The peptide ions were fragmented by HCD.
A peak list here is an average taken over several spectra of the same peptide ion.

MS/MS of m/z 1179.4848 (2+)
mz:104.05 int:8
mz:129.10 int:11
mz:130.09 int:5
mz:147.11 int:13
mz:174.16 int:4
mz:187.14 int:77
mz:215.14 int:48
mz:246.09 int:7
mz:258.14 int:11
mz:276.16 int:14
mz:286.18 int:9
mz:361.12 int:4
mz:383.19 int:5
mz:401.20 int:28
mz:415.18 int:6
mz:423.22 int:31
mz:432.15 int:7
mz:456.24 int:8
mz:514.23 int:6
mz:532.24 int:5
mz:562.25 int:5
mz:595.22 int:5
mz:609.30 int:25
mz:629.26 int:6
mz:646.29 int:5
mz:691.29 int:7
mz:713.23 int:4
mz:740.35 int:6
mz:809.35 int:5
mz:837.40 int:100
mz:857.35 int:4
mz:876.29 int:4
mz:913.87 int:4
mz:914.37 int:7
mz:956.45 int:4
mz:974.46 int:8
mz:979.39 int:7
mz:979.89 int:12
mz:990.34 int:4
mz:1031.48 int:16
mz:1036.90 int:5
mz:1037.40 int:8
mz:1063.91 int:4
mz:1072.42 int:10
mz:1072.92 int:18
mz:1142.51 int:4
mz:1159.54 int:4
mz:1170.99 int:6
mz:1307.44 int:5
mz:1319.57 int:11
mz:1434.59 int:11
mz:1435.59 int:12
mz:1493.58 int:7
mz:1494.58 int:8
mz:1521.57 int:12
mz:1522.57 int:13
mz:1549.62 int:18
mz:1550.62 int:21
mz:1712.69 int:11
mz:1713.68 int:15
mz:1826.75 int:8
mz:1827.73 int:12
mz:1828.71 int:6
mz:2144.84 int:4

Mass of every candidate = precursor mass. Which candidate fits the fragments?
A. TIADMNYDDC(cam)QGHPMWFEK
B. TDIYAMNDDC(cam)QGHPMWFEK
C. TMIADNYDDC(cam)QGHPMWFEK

Answer: A
Counting the matched b and y ions gives 24 for A, 14 for B and 19 for C.

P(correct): 99%
Fragment matches:
m/z 104.05: imm. M
m/z 129.10: y1-H2O
m/z 130.09: y1-NH3
m/z 147.11: y1
m/z 187.14: a2
m/z 215.14: b2
m/z 246.09: MN internal
m/z 258.14: y2-H2O
m/z 276.16: y2
m/z 286.18: b3
m/z 361.12: DMN internal
m/z 383.19: b4-H2O
m/z 401.20: b4
m/z 415.18: PMW internal
m/z 423.22: y3
m/z 432.15: ADMN internal
m/z 514.23: b5-H2O
m/z 532.24: b5
m/z 562.25: PMWF internal
m/z 609.30: y4
m/z 629.26: b6-NH3
m/z 646.29: b6
m/z 691.29: PMWFE internal
m/z 740.35: y5
m/z 809.35: b7
m/z 837.40: y6
m/z 913.87: y14++
m/z 914.37: y14++ isotope
m/z 956.45: y7-H2O
m/z 974.46: y7
m/z 979.39: y15++
m/z 979.89: y15++ isotope
m/z 1031.48: y8
m/z 1036.90: y16++
m/z 1037.40: y16++ isotope
m/z 1063.91: y17-NH3++
m/z 1072.42: y17++
m/z 1072.92: y17++ isotope
m/z 1142.51: y9-NH3
m/z 1159.54: y9
m/z 1319.57: y10
m/z 1434.59: y11
m/z 1435.59: y11 isotope
m/z 1493.58: a13
m/z 1494.58: a13 isotope
m/z 1521.57: b13
m/z 1522.57: b13 isotope
m/z 1549.62: y12
m/z 1550.62: y12 isotope
m/z 1712.69: y13
m/z 1713.68: y13 isotope